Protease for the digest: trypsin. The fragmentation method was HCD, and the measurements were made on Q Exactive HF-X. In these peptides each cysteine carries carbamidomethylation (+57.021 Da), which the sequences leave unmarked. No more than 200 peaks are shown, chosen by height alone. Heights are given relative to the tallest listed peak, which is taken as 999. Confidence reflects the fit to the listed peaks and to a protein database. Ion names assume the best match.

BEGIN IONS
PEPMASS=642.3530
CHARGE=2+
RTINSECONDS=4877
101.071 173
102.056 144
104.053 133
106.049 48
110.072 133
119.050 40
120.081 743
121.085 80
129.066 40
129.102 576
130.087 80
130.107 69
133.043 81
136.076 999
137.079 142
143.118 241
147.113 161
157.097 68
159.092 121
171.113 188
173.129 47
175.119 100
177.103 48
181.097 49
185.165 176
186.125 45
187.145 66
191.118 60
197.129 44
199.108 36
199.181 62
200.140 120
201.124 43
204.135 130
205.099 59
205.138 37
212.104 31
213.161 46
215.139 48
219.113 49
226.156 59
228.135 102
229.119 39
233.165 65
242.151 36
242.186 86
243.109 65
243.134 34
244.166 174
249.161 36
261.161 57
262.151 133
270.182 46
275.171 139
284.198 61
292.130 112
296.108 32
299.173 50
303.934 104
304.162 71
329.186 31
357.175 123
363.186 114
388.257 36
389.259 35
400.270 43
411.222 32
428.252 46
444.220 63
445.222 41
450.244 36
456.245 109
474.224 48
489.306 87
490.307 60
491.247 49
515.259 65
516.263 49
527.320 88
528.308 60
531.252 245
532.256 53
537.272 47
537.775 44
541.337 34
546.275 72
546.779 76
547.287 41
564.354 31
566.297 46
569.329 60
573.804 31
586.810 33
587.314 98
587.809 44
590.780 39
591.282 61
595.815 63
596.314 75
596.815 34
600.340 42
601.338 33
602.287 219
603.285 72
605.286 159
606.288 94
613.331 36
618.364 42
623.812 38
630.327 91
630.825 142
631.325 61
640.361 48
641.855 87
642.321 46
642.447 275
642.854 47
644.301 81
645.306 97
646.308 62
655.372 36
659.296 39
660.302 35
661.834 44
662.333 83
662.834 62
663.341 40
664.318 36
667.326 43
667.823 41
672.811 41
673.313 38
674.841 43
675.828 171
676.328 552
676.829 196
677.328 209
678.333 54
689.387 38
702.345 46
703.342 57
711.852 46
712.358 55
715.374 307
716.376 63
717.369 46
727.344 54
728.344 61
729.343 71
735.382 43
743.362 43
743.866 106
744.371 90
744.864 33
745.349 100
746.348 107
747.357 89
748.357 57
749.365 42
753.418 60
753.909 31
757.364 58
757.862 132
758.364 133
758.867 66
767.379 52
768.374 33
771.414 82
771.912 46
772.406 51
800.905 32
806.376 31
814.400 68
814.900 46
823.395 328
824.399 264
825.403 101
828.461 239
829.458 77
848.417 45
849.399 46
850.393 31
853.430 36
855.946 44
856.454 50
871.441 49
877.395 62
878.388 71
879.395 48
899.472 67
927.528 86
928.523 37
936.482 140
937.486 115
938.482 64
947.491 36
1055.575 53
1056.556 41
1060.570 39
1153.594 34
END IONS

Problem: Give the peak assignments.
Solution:
ion	m/z
y1 +R	175.119
y2 +S	262.151
y5 +PGD	531.252
y6 +A	602.287
y7 +L	715.374
y8 +I	828.461
y9 +V	927.528
y10 +E	1056.556
b3 +GGL	228.135
b4 +E	357.175
b5 +V	456.245
b6 +I	569.329
a3	200.140
a5	428.252
a6	541.337
E immonium	102.056
y5 isotope	532.256
y6 isotope	603.285
y7 isotope	716.376
y8 isotope	829.458

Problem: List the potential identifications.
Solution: GGLEVILAPGDSR (confidence 99%)

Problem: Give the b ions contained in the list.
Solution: b3, b4, b5 and b6.

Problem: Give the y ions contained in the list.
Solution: y1, y2, y5, y6, y7, y8, y9 and y10.

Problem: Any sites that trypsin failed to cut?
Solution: No, none.